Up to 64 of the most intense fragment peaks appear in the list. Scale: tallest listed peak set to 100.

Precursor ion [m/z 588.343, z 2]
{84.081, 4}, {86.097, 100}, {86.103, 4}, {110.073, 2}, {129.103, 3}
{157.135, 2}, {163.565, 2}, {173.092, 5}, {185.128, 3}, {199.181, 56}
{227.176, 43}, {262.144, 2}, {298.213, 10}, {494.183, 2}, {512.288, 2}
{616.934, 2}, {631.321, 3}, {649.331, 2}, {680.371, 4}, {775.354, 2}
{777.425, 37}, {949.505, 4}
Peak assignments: y2 (262.14); y4 (512.29); y6 (680.37); y7 (777.43); y9 (949.51); b2 (227.18); b3 (298.21); y1-H2O (129.10); a2 (199.18); int(LA-CO) (157.14); int(AT) (173.09); int(LA) (185.13); int(PPAHID) (631.32); Imm-K-NH3 (84.08); Imm-L/I (86.10); Imm-H (110.07)
Leading candidate: ILATPPAHIDK
Certainty: 99%
Theoretical neutral mass: 1174.6710 Da
Explained intensity: 95%
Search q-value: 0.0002
Observed mass: 1174.671 Da

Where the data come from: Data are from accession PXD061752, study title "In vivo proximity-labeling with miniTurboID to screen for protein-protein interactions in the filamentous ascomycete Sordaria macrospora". Species: Sordaria macrospora. Recorded for this sample: material: mycelium, biotin affinity-enriched proteins; medium: Biomalt maize medium. Cleaved with trypsin. Data acquired on Q Exactive HF. Fragment m/z values are singly charged equivalents where a charge could be assigned, and as recorded otherwise.